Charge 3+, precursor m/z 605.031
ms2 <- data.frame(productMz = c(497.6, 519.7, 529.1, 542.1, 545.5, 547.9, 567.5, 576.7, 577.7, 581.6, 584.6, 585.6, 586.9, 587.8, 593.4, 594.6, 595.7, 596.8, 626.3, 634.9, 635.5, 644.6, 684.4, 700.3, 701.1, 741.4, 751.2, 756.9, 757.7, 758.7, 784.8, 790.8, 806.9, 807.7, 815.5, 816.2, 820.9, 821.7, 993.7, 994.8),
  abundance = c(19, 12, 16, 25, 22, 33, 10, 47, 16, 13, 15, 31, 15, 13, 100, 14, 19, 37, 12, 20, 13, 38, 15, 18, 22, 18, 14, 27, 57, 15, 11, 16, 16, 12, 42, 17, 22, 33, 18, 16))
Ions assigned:
ion	m/z
y5+	545.5
y6+	644.6
y7+	757.7
y15++	815.5
b10++	529.1
b11++	585.6
b13++	684.4
b14++	741.4
b15++	790.8
b11-H2O++	576.7
y7+ M+1	758.7
Ranked matches:
  ALNGLKQETTLVVIVSK (highly likely, 90%)
Formula: C81H145N21O25; Share of listed intensity explained: 34%; Backbone bonds with an ion: 7 of 16; Precursor neutral mass: 1812.071 Da

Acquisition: The material is from Selaginella moellendorffii. Experimental condition: run type: fraction series; material: green tissue; extract: native protein extract, size exclusion chromatography; fraction: SEC fraction 23. The peptides result from digestion with trypsin. The mass spectrometer was Orbitrap Fusion Lumos. Low-resolution MS/MS; allow 0.5 m/z on fragment masses.